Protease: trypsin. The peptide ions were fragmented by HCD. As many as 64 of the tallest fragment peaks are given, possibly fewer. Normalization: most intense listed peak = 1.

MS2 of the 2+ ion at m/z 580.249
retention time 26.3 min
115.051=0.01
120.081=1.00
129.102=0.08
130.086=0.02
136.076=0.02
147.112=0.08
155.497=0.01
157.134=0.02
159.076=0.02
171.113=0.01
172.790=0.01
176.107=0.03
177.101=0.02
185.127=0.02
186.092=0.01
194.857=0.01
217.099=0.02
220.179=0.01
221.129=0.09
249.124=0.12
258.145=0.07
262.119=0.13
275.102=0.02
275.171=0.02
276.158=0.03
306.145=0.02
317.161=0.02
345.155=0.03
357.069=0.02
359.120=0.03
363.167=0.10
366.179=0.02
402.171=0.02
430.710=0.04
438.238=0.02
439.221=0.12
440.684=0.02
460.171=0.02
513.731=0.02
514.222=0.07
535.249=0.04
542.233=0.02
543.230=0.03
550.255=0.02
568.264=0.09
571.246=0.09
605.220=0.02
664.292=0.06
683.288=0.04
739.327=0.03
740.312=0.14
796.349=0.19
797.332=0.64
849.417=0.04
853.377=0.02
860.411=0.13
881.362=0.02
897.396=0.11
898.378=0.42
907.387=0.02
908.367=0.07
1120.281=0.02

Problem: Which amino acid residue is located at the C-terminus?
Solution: Lysine [K].

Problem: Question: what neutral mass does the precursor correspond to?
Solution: Using (m/z − 1.00728) × 2, the mass is 1158.483 Da.

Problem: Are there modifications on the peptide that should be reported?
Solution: Yes, modified as follows: deamidation on Q10.

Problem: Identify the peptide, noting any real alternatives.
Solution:
1. GGFTGGDEYQ(deam)K, 99%

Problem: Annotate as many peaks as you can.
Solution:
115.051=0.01 [b2]
120.081=1.00 [imm F]
129.102=0.08 [y1-18]
130.086=0.02 [y1-17]
136.076=0.02 [imm Y]
147.112=0.08 [y1]
155.497=0.01 [none]
157.134=0.02 [none]
159.076=0.02 [internal TG]
171.113=0.01 [none]
172.790=0.01 [none]
176.107=0.03 [none]
177.101=0.02 [none]
185.127=0.02 [none]
186.092=0.01 [none]
194.857=0.01 [none]
217.099=0.02 [none]
220.179=0.01 [none]
221.129=0.09 [internal FT-28]
249.124=0.12 [internal FT]
258.145=0.07 [y2-18]
262.119=0.13 [b3]
275.102=0.02 [none]
275.171=0.02 [none]
276.158=0.03 [y2]
306.145=0.02 [internal GFT]
317.161=0.02 [none]
345.155=0.03 [b4-18]
357.069=0.02 [none]
359.120=0.03 [internal GGDE]
363.167=0.10 [b4]
366.179=0.02 [none]
402.171=0.02 [b5-18]
430.710=0.04 [none]
438.238=0.02 [none]
439.221=0.12 [y3]
440.684=0.02 [y8-18(2+)]
460.171=0.02 [none]
513.731=0.02 [none]
514.222=0.07 [y9-18(2+)]
535.249=0.04 [none]
542.233=0.02 [none]
543.230=0.03 [y10-17(2+)]
550.255=0.02 [y4-18]
568.264=0.09 [y4]
571.246=0.09 [p-18(2+)]
605.220=0.02 [none]
664.292=0.06 [none]
683.288=0.04 [y5]
739.327=0.03 [none]
740.312=0.14 [y6]
796.349=0.19 [none]
797.332=0.64 [y7]
849.417=0.04 [none]
853.377=0.02 [none]
860.411=0.13 [none]
881.362=0.02 [y8-17]
897.396=0.11 [none]
898.378=0.42 [y8]
907.387=0.02 [none]
908.367=0.07 [none]
1120.281=0.02 [none]

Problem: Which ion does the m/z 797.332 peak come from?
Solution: The peak at m/z 797.332 is y7: the last 7 residues (GGDEYQK), charge 1+.

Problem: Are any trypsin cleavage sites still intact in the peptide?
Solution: It has none.

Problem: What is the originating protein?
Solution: Indolethylamine N-methyltransferase (INMT, O95050), residues 3 to 13.

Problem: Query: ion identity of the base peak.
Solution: m/z 120.081 is labelled imm F, which refers to the immonium ion of phenylalanine.